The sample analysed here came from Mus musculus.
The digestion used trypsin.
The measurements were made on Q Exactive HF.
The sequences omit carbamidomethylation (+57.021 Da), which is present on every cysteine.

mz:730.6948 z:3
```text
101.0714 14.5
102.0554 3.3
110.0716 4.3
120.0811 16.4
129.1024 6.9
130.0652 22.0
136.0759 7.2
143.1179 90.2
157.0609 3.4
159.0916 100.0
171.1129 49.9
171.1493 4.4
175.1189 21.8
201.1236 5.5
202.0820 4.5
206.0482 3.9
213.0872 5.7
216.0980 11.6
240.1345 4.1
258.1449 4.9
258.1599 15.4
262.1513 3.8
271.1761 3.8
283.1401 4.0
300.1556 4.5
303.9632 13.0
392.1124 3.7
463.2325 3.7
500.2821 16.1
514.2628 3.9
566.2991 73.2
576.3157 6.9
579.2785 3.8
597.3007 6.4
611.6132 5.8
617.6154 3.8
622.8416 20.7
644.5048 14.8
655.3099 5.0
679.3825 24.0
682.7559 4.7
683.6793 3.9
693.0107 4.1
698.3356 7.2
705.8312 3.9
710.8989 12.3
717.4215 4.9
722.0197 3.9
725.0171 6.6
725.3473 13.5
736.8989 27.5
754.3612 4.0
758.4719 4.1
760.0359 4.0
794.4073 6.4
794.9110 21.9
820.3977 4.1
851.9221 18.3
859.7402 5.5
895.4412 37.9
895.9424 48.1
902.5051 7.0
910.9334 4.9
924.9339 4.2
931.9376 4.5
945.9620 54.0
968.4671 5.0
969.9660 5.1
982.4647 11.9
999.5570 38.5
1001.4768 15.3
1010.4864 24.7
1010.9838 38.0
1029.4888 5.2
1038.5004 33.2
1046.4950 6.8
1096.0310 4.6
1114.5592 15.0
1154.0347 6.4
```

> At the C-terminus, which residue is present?
Arginine, symbol R.

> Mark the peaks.
102.0554 E immonium, 120.0811 F immonium, 143.1179 a2, 171.1129 b2, 175.1189 y1, 201.1236 int(TV), 262.1513 y2, 300.1556 b3, 566.2991 y10(2+), 622.8416 y11(2+), 679.3825 y12(2+), 725.0171 precursor-NH3(3+), 725.3473 precursor-NH3(3+)+i, 736.8989 y13(2+), 794.4073 y14(2+), 851.9221 y15(2+), 895.4412 y16(2+), 895.9424 y16(2+)+i, 945.9620 y17(2+), 1001.4768 y18-H2O(2+), 1010.4864 y18(2+), 1010.9838 y18(2+)+i, 1114.5592 y10-NH3

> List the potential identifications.
AVETSDDDLIPFGDRPTVSR
P(correct): 0.99

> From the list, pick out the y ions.
y1, y2, y10, y11, y12, y13, y14, y15, y16, y17 and y18.

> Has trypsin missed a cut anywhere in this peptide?
Zero missed sites.

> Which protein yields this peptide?
Roquin-1 (Rc3h1, Q4VGL6), residues 857 to 876.